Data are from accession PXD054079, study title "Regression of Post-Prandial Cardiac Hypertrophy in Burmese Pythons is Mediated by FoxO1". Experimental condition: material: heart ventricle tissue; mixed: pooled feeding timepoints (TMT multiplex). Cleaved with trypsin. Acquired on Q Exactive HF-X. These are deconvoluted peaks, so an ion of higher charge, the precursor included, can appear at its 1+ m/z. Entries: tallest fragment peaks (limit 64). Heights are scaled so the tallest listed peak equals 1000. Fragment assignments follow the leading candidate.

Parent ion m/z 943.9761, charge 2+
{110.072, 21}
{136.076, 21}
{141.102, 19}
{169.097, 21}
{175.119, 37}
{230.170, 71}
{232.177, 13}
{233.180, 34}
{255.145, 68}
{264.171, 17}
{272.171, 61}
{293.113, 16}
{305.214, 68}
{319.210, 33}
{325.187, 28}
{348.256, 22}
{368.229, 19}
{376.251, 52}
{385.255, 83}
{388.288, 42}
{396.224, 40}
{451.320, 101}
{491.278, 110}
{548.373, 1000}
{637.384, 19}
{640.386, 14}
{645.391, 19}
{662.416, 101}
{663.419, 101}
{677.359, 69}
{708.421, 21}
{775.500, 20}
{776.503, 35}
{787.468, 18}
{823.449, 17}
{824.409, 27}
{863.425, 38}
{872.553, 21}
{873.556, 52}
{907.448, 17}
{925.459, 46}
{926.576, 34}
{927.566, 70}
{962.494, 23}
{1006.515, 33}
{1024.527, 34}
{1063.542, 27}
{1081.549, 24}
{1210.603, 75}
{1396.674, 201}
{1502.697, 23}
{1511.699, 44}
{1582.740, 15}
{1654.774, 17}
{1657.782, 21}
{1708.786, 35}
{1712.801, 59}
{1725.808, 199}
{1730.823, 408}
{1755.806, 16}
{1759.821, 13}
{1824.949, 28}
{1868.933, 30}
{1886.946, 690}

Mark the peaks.
y1 +R 175.119
y2 +P 272.171
y3 +L 385.255
y5 +YE 677.359
y7 +GE 863.425
y8 +V 962.494
y9 +T 1063.542
y12 +GEF 1396.674
y13 +D 1511.699
b1 +(+304.21)-A 376.251
b2 +D 491.278
b5 +GEF 824.409
b6 +T 925.459
b7 +V 1024.527
b8 +G 1081.549
b11 +EYE 1502.697
y2-NH3 255.145
y3-NH3 368.229
b6-H2O 907.448
b7-H2O 1006.515
a1 348.256
parent 1886.946
Y immonium 136.076
cleaved tag 305.214

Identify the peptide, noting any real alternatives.
(+304.21)-ADGEFTVGEYELPR
Confidence in the match: very high

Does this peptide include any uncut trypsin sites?
None present.